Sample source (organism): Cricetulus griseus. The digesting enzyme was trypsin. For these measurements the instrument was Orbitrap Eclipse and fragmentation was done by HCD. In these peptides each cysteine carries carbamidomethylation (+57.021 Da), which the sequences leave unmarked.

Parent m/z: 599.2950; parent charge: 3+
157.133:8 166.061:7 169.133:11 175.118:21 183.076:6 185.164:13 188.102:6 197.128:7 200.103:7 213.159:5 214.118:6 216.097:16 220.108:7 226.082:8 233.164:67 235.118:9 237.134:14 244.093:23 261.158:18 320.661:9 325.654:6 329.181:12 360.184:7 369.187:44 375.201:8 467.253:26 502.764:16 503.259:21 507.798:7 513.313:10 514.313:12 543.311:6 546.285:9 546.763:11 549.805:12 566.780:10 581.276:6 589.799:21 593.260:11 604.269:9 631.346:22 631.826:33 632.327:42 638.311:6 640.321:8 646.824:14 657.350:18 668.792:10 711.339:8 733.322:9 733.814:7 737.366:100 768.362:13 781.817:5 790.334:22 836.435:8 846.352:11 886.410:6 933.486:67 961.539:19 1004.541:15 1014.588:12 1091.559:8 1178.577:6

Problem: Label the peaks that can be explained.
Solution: 175.118 = y1 +R, 503.259 = y5, 640.321 = y6 +H, 320.661 = y6²⁺, 737.366 = y7 +P, 369.187 = y7²⁺, 836.435 = y8 +V, 933.486 = y9 +P, 467.253 = y9²⁺, 1004.541 = y10 +A, 502.764 = y10²⁺, 1091.559 = y11 +S, 546.285 = y11²⁺, 1178.577 = y12 +S, 589.799 = y12²⁺, 646.824 = y13²⁺ +N, 711.339 = y14²⁺ +E, 768.362 = y15²⁺ +N, 261.158 = b2 +FL, 375.201 = b3 +N, 360.184 = y7-H2O²⁺, 581.276 = y12-NH3²⁺, 846.352 = b8-NH3, 638.311 = b12-H2O²⁺, 233.164 = a2, 169.133 = PV-CO internal, 197.128 = PV internal, 216.097 = NE-CO internal, 226.082 = NE-H2O internal, 235.118 = PH internal, 244.093 = NE internal

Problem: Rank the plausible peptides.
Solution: FLNENSSAPVPHGEAAR
How sure: 99%

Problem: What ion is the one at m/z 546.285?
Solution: mz=546.285; ion=y11²⁺; description=the last 11 residues (SAPVPHGEAAR), charge 2+

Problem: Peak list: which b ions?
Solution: b2 and b3.

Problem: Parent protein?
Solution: Kinase D-interacting substrate of 220 kDa (A0A8C2MBV4), residues 1296 to 1312 (shared; other genes: 4).

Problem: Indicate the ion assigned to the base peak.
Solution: The peak at m/z 737.366 is y7: the last 7 residues (PHGEAAR), charge 1+.